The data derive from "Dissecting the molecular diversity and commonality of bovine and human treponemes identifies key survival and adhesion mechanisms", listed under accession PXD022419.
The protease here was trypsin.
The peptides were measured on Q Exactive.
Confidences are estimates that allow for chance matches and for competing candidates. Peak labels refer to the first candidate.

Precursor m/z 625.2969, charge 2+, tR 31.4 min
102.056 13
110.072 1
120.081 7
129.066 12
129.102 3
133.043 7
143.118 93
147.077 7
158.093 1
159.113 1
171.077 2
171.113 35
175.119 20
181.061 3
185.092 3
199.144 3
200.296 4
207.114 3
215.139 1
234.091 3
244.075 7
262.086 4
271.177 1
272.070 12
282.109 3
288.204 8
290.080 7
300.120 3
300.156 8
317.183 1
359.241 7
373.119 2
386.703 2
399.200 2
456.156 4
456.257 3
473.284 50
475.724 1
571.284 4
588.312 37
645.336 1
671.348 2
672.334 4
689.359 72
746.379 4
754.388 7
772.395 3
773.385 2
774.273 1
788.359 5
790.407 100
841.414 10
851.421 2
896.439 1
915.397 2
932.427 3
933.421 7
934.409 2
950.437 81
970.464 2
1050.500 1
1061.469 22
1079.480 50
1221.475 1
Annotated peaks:
- y7, 790.407
- a2, 143.118
- y8, 950.437
- y6, 689.359
- y4, 473.284
- y9, 1079.480
- y5, 588.312
- b2, 171.113
- y9-H2O, 1061.469
- y1, 175.119
- imm(E), 102.056
- int EC[Carbamidomethyl]-H2O, 272.070
- y2, 288.204
- b3, 300.156
- int EC[Carbamidomethyl], 290.080
- y3, 359.241
- int C[Carbamidomethyl]T-H2O, 244.075
- imm(C(cam)), 133.043
- int C[Carbamidomethyl]T, 262.086
- y6-NH3, 672.334
- y5-NH3, 571.284
- int C[Carbamidomethyl]T-CO, 234.091
- y8-H2O, 932.427
- y7-H2O, 772.395
- y4-NH3, 456.257
- y7-NH3, 773.385
- y6-H2O, 671.348
- y7-H2O++, 386.703
- y8++, 475.724
- y2-NH3, 271.177
- y1-NH3, 158.093
Sequence: GIEC[Carbamidomethyl]TTDNALR (0.99)
PTMs: carbamidomethylation on C4 | Mass error: +1.9 ppm | Bond coverage: 9 of 10 | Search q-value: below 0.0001 | Observed mass: 1248.579 Da | Order taken from the database: G1-I2